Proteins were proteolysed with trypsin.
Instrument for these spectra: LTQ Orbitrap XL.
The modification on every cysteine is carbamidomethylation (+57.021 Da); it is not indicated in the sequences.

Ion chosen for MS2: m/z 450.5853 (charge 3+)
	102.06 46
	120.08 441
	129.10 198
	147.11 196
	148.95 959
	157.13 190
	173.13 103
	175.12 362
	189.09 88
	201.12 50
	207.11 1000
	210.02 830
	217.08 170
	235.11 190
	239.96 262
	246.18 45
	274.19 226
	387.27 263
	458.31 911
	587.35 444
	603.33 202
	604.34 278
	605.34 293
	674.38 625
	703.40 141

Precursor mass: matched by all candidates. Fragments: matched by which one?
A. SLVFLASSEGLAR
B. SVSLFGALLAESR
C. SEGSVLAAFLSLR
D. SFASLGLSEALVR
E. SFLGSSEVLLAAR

Chosen: D (SFASLGLSEALVR). The b and y ions that match come to 2 for A, 1 for B, 2 for C, 7 for D and 2 for E.

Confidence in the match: firm, 99%
What each peak is: y1 = 175.12 | y2 = 274.19 | y3 = 387.27 | y4 = 458.31 | y5 = 587.35 | y6 = 674.38 | b2 = 235.11 | a2 = 207.11 | internal SL-CO = 173.13 | internal SE-CO = 189.09 | internal SL = 201.12 | internal SE = 217.08 | imm E = 102.06 | imm F = 120.08